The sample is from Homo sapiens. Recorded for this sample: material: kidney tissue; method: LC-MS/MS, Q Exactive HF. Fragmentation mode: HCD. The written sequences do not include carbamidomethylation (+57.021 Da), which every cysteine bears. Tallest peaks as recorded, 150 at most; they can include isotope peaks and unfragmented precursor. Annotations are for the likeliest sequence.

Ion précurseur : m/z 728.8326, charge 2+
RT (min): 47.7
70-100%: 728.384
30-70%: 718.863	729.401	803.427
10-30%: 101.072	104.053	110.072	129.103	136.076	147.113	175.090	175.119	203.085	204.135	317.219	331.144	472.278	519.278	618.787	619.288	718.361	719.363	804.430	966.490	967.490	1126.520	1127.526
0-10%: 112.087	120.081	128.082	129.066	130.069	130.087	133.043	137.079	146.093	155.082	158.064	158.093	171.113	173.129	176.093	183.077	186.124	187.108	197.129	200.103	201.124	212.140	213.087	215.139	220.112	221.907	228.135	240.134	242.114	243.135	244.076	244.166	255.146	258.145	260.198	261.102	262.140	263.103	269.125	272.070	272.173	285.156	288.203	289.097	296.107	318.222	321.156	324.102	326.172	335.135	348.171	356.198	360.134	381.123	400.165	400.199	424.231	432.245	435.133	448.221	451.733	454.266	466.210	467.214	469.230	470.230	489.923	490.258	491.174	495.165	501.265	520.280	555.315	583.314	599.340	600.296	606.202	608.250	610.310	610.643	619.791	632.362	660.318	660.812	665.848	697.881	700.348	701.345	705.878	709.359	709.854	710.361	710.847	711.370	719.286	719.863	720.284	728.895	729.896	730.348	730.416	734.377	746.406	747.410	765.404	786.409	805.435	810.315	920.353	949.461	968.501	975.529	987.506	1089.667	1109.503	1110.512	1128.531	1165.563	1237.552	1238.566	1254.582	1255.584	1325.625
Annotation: y8 = 803.427; Imm-Q = 101.072; y9 = 966.490; y10 = 1126.520; y5 = 519.278; a2 = 175.090; y2 = 204.135; b3 = 331.144; y1-H2O = 129.103; Imm-Y = 136.076; y11-H2O++ = 618.787; y11-H2O++ isotope = 619.288; y10 isotope = 1127.526; Imm-M = 104.053; b2 = 203.085; y8 isotope = 804.430; y3 = 317.219; y9 isotope = 967.490; y1 = 147.113; y4 = 432.245; y6 = 632.362; internal AQ = 200.103; y1-NH3 = 130.087; y7 = 746.406; y5 isotope = 520.280; internal QC = 289.097; b4 = 491.174; y10 2nd isotope = 1128.531; y11-NH3 = 1237.552; y11-NH3 isotope = 1238.566; y2-H2O = 186.124; internal AQC = 360.134; internal CY-CO = 296.107; y11-H2O++ 2nd isotope = 619.791; internal YGN = 335.135; y9 2nd isotope = 968.501; Imm-C(cam) = 133.043; y10-NH3 = 1109.503; y8 2nd isotope = 805.435; y9-NH3 = 949.461; internal IS = 201.124; y11 = 1254.582; y7 isotope = 747.410; internal NI = 228.135; internal CYGN = 495.165; internal CY = 324.102; internal GNI = 285.156; y3 isotope = 318.222; Imm-Y isotope = 137.079; y2-NH3 = 187.108; internal IS-CO = 173.129; internal QC-CO = 261.102; a2 isotope = 176.093; y12 = 1325.625; internal LG = 171.113; y5-H2O = 501.265; y10-NH3 isotope = 1110.512; internal CYG = 381.123; internal YGNI = 448.221; y11 isotope = 1255.584
Hits: {"MAQCYGNISDLGK": 0.99}
Elemental formula: C60H97N17O21S2
Precursor mass error: +1.4 ppm
Organism: Homo sapiens